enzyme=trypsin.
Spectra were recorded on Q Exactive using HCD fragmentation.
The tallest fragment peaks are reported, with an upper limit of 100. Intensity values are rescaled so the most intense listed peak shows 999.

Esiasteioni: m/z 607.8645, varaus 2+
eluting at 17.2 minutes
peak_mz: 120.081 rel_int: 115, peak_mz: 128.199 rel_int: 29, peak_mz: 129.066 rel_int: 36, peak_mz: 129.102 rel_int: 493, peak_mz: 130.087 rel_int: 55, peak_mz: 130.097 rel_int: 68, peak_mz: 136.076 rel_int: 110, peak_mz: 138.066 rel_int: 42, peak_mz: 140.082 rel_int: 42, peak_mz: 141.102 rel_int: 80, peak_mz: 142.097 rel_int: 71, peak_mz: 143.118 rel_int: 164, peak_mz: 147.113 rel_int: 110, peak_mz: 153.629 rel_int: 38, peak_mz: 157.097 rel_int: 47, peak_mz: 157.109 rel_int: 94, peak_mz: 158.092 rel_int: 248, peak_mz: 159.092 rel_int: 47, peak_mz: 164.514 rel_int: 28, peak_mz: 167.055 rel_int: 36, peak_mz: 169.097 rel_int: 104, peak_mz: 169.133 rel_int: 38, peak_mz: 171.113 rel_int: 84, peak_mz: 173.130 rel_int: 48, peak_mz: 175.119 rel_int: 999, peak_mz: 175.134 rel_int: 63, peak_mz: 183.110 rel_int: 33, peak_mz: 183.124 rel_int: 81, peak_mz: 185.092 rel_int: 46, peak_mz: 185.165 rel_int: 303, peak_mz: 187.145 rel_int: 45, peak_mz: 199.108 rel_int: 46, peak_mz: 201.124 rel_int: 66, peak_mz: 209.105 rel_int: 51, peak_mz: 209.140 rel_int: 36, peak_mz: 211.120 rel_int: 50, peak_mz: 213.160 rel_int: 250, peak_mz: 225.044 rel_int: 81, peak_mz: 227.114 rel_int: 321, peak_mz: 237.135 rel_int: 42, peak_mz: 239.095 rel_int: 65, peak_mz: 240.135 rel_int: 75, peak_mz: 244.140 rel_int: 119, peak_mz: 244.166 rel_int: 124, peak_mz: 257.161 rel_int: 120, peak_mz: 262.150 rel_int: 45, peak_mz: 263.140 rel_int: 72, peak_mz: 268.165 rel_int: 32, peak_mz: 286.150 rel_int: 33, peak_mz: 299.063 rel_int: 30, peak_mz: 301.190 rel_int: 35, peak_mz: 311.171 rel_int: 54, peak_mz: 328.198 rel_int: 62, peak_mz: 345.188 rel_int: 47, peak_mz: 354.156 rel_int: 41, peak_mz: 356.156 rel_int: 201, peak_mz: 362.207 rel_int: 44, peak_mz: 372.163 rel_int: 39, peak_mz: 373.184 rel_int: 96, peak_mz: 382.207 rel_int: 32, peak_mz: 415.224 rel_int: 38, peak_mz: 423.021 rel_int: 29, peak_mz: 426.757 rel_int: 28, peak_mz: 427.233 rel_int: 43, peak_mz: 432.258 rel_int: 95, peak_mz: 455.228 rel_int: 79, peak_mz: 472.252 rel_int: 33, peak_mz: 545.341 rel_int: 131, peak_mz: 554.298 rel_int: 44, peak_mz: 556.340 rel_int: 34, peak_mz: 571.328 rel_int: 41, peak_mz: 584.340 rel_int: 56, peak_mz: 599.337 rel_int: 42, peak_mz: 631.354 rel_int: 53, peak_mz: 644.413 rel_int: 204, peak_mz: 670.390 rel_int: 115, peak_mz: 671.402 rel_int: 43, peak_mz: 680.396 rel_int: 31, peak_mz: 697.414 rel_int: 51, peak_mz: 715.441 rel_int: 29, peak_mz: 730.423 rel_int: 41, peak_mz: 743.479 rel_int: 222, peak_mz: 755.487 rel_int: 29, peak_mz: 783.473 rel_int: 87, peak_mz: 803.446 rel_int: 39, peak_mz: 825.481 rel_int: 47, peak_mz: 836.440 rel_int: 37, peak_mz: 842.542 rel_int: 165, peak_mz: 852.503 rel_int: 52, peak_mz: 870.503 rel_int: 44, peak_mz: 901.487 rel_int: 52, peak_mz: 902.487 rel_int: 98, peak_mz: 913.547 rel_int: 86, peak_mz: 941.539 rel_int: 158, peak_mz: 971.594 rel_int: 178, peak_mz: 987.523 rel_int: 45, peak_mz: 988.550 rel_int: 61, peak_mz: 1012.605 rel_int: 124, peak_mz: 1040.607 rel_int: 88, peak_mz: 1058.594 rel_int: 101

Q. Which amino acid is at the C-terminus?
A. It is arginine (R).

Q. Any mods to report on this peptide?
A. Negative.

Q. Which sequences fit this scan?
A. SREVVVLSAVR
Confidence: 0.99

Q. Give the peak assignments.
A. int AV-CO 143.118, y1-H2O 157.109, y1-NH3 158.092, int AV 171.113, int LS-CO 173.130, y1 175.119, int VL-CO 185.165, int LS 201.124, int VL 213.160, b2-NH3 227.114, b2 244.140, y2-NH3 257.161, int RE 286.150, y3-NH3 328.198, a3 345.188, b3-NH3 356.156, b3 373.184, y4-NH3 415.224, b8-H2O 2+ 426.757, y4 432.258, b4-NH3 455.228, b4 472.252, y5 545.341, b5-NH3 554.298, b5 571.328, y6 644.413, b6 670.390, y7 743.479, b7 783.473, y8 842.542, b8-H2O 852.503, b8 870.503, a9 913.547, b9 941.539, y9 971.594, b10 1040.607

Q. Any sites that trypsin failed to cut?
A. 1 found, after R2.

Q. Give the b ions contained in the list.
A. b2, b3, b4, b5, b6, b7, b8, b9 and b10.

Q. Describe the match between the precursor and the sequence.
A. Since the calculated m/z is 607.8644, the error works out to +0.1 ppm.

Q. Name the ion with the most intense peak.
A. The peak at m/z 175.119 belongs to y1, i.e. the last residue (R), charge 1+.